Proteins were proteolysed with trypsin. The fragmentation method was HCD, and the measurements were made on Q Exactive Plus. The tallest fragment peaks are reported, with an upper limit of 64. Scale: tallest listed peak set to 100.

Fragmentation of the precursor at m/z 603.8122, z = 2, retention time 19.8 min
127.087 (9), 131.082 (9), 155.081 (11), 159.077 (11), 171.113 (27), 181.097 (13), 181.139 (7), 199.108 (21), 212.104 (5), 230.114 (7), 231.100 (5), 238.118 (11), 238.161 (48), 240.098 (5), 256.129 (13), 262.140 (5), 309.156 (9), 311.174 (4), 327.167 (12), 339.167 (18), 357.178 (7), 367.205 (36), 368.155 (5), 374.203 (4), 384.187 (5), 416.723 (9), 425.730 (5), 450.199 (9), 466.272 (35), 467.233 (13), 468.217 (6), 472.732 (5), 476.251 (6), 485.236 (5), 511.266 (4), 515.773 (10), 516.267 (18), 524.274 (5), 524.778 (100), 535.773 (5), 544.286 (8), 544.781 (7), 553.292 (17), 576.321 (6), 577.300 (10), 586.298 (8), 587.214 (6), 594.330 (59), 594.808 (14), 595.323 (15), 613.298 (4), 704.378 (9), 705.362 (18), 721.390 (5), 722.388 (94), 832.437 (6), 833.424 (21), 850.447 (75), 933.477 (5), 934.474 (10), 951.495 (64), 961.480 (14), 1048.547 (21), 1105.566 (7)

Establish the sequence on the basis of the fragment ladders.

For precursor m/z 603.8122 and charge 2+: neutral mass 1205.610 Da.

y ladder from the C-terminus, baseline water + proton = 19.018:
y1 181.139: +162.121 = R(+6.02)
y2 238.161: +57.022 = G
y3 367.205: +129.044 = E
y4 466.272: +99.067 = V
y5 594.330: +128.058 = Q
y6 722.388: +128.058 = Q
y7 850.447: +128.059 = Q
y8 951.495: +101.048 = T
y9 1048.547: +97.052 = P
y10 1105.566: +57.019 = G
How far from the last y ion to MH+? 101.05 = T

Series: b; read from: N-terminus; start: a proton (1.007):
b2 159.077: +158.070 = a mass that would fit A + S, or G + T
b3 256.129: +97.052 = P
b4 357.178: +101.049 = T
b5 485.236: +128.058 = Q
b6 613.298: +128.062 = Q

Calculated mass 1205.610 Da; matched peptide TGPTQQQVEGR(+6).

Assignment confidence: firm
Fragment ions: int GP-CO = 127.087, a2 = 131.082, int GP = 155.081, b2 = 159.077, int PT-CO = 171.113, int PT-H2O = 181.097, y1 = 181.139, int PT = 199.108, int TQ-H2O = 212.104, int TQ = 230.114, b3-H2O = 238.118, y2 = 238.161, b3 = 256.129, int PTQ-H2O = 309.156, int PTQ = 327.167, b4-H2O = 339.167, b4 = 357.178, y3 = 367.205, int GPTQ = 384.187, y7-H2O++ = 416.723, y7++ = 425.730, y4 = 466.272, y8++ = 476.251, b5 = 485.236, y9-H2O++ = 515.773, y9-NH3++ = 516.267, y9++ = 524.778, y10-H2O++ = 544.286, y10-NH3++ = 544.781, y10++ = 553.292, y5-H2O = 576.321, y5-NH3 = 577.300, y5 = 594.330, p-H2O++ = 594.808, b6 = 613.298, y6-H2O = 704.378, y6-NH3 = 705.362, y6 = 722.388, y7-H2O = 832.437, y7-NH3 = 833.424, y7 = 850.447, y8-H2O = 933.477, y8-NH3 = 934.474, y8 = 951.495, y9 = 1048.547, y10 = 1105.566